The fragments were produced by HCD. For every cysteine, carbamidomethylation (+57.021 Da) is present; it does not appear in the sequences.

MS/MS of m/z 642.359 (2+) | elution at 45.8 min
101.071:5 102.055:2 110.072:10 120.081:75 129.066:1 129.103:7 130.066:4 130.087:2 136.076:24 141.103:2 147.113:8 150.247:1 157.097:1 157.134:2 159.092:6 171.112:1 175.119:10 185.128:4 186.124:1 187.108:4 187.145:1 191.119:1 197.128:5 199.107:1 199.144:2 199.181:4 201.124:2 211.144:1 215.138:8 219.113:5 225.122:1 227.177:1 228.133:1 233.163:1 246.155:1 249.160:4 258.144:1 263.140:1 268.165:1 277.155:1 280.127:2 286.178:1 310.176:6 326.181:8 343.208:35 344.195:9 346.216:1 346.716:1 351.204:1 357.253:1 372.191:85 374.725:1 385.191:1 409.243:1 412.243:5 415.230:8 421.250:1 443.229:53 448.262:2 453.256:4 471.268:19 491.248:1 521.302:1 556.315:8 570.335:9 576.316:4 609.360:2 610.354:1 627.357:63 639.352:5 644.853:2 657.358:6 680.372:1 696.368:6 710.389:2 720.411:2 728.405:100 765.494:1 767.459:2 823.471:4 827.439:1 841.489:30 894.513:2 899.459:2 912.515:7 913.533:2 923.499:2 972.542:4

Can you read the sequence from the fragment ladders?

With a charge of 2+, the precursor at m/z 642.359 amounts to 1282.703 Da as a neutral molecule.

y ladder as read from the C-terminus, with water plus a proton (19.018) as the base:
y1 175.119: +156.101 = R
y2 246.155: +71.036 = A
y3 343.208: +97.053 = P
y4 471.268: +128.060 = Q
y5 570.335: +99.067 = V
y6 627.357: +57.022 = G
y7 728.405: +101.048 = T
y8 841.489: +113.084 = L/I
y9 912.515: +71.026 = A
Interval from the last y ion to the full peptide (MH+): 371.20 = a gap that this step does not resolve

Reading the b ions from the N-terminus, with a proton (1.007) as the start:
b ion 225.122: +224.115 = a gap that this step does not resolve
b ion 372.191: +147.069 = F
b ion 443.229: +71.038 = A
b ion 556.315: +113.086 = L/I
b ion 657.358: +101.043 = T

Putting the steps together: <gap 224.115>FALTGVQPAR. This is not a full sequence. Mass does not tell L from I, so L stands for either.

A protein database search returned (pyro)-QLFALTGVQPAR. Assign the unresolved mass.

224.115 Da is (pyro)-QL, whose residues add up to 224.116.
The peptide's calculated mass is 1282.703 Da.

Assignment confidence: very strong
Peak identities: {"y7": 728.405, "b3": 372.191, "immonium F": 120.081, "y6": 627.357, "b4": 443.229, "y3": 343.208, "y8": 841.489, "y4": 471.268, "y1": 175.119, "a3": 344.195, "y5": 570.335, "a4": 415.230, "y3-NH3": 326.181, "b5": 556.315, "LT internal": 215.138, "GV-CO internal": 129.103, "y9": 912.515, "b6": 657.358, "b7-H2O": 696.368, "b6-H2O": 639.352, "y8-H2O 2+": 412.243, "a2": 197.128, "immonium Q": 101.071, "FA internal": 219.113, "y8-H2O": 823.471, "AL internal": 185.128, "y4-H2O": 453.256, "y7-H2O": 710.389, "AL-CO internal": 157.134, "y9-H2O": 894.513, "b9-H2O": 923.499, "GV internal": 157.097, "TGV internal": 258.144, "LT-CO internal": 187.145, "b2": 225.122, "y8 2+": 421.250, "FA-CO internal": 191.119, "ALT-H2O internal": 268.165, "y10-H2O 2+": 521.302, "ALT internal": 286.178, "y2": 246.155, "VQ internal": 228.133}